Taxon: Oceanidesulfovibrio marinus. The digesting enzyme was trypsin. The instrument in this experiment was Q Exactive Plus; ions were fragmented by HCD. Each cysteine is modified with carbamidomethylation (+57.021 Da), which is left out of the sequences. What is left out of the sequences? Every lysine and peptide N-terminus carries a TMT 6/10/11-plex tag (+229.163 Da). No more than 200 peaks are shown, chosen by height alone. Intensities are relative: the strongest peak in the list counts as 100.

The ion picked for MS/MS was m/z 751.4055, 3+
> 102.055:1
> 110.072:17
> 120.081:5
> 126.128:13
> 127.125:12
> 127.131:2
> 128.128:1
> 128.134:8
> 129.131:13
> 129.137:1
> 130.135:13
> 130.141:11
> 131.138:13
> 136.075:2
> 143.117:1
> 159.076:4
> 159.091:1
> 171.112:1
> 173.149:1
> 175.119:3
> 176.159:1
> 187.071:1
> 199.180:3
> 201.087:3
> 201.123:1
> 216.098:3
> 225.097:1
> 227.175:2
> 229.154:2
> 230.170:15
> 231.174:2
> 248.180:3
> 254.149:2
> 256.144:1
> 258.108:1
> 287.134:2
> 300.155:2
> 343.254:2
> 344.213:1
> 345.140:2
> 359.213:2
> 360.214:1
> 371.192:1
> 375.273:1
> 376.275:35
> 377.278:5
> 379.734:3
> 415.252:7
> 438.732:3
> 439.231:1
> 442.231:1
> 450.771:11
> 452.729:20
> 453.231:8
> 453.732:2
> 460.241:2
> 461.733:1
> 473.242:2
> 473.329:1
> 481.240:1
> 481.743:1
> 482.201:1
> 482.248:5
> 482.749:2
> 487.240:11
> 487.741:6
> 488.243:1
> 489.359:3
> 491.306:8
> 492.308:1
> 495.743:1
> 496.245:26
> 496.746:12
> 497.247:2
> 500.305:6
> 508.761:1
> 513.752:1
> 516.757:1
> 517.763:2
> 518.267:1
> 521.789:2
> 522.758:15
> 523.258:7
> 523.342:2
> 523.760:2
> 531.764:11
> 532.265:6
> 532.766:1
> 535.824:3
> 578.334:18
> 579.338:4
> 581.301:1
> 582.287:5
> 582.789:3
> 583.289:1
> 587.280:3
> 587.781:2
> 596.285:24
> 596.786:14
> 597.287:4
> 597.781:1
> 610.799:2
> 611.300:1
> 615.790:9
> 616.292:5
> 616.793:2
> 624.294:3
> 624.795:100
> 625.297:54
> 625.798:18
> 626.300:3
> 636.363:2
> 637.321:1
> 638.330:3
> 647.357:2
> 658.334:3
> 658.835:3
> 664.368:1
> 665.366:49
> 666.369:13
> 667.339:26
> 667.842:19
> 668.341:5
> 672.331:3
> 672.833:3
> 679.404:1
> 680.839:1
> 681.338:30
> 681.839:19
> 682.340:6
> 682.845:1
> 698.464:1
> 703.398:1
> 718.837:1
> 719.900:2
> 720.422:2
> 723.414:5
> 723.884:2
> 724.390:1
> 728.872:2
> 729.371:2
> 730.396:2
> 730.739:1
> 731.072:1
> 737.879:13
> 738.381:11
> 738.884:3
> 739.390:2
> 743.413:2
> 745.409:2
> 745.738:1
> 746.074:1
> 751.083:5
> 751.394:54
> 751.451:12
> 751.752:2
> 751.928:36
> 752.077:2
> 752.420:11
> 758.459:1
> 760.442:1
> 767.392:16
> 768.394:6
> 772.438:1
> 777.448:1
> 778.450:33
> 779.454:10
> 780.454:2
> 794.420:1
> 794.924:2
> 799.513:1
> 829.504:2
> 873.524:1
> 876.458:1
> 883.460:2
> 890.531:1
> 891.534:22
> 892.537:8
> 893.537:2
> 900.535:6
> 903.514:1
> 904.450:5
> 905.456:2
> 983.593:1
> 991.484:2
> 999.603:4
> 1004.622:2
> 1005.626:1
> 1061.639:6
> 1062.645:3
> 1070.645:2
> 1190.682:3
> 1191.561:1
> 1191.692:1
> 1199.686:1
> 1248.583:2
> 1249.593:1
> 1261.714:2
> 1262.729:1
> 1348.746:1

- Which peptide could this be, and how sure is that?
  #1 NFFEHSAEGILLSSDK | 99%

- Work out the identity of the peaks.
  624.80 = b9(2+); 625.30 = b9(2+) 13C; 665.37 = y4; 376.28 = y1; 778.45 = y5; 681.34 = b10(2+); 496.25 = b6(2+); 596.29 = b8(2+); 891.53 = y6; 452.73 = b5(2+); 681.84 = b10(2+) 13C; 578.33 = y3; 625.80 = b9(2+) 13C2; 110.07 = Imm-H; 767.39 = b4; 230.17 = whole tag; 522.76 = b7-H2O(2+); 596.79 = b8(2+) 13C; 737.88 = b11(2+); 131.14 = reporter; 126.13 = reporter; 666.37 = y4 13C; 129.13 = reporter; 130.14 = reporter; 496.75 = b6(2+) 13C; 127.13 = reporter; 130.14 = reporter; 531.76 = b7(2+); 738.38 = b11(2+) 13C; 487.24 = b6-H2O(2+); 779.45 = y5 13C; 615.79 = b9-H2O(2+); 128.13 = reporter; 892.54 = y6 13C; 491.31 = y2; 453.23 = b5(2+) 13C; 523.26 = b7-H2O(2+) 13C; 532.27 = b7(2+) 13C; 1061.64 = y8; 487.74 = b6-H2O(2+) 13C; 682.34 = b10(2+) 13C2; 768.39 = b4 13C; 120.08 = Imm-F; 377.28 = y1 13C; 616.29 = b9-H2O(2+) 13C; 904.45 = b5; 159.08 = SA internal; 579.34 = y3 13C; 597.29 = b8(2+) 13C2; 738.88 = b11(2+) 13C2; 672.33 = b10-H2O(2+); 201.09 = AE internal; 1062.65 = y8 13C; 587.28 = b8-H2O(2+); 672.83 = b10-H2O(2+) 13C; 199.18 = IL-CO internal; 626.30 = b9(2+) 13C3; 1190.68 = y9; 497.25 = b6(2+) 13C2; 1004.62 = y7; 587.78 = b8-H2O(2+) 13C; 345.14 = SAEG internal; 227.18 = IL internal; 453.73 = b5(2+) 13C2; 647.36 = y4-H2O; 728.87 = b11-H2O(2+); 616.79 = b9-H2O(2+) 13C2; 780.45 = y5 13C2; 905.46 = b5 13C; 300.16 = EGI internal; 523.76 = b7-H2O(2+) 13C2; 991.48 = b6; 729.37 = b11-H2O(2+) 13C; 1248.58 = b9; 739.39 = b11(2+) 13C3; 743.41 = y12(2+); 893.54 = y6 13C2; 231.17 = whole tag 13C; 1261.71 = y10; 794.92 = b12(2+) 13C; 127.13 = reporter; 760.44 = y5-H2O; 794.42 = b12(2+); 128.13 = reporter; 102.06 = Imm-E; 492.31 = y2 13C; 201.12 = LS internal; 258.11 = AEG internal; 488.24 = b6-H2O(2+) 13C2; 344.21 = b1; 682.85 = b10(2+) 13C3; 532.77 = b7(2+) 13C2; 873.52 = y6-H2O; 1191.56 = b8; 876.46 = a5; 171.11 = GI internal; 143.12 = GI-CO internal; 225.10 = HS internal; 129.14 = reporter; 1005.63 = y7 13C; 1191.69 = y9 13C; 1249.59 = b9 13C; 1348.75 = y11; 371.19 = AEGI internal; 187.07 = EG internal

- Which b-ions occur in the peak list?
  b1, b4, b5, b6, b7, b8, b9, b10, b11 and b12.

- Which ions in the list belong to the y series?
  y1, y2, y3, y4, y5, y6, y7, y8, y9, y10, y11 and y12.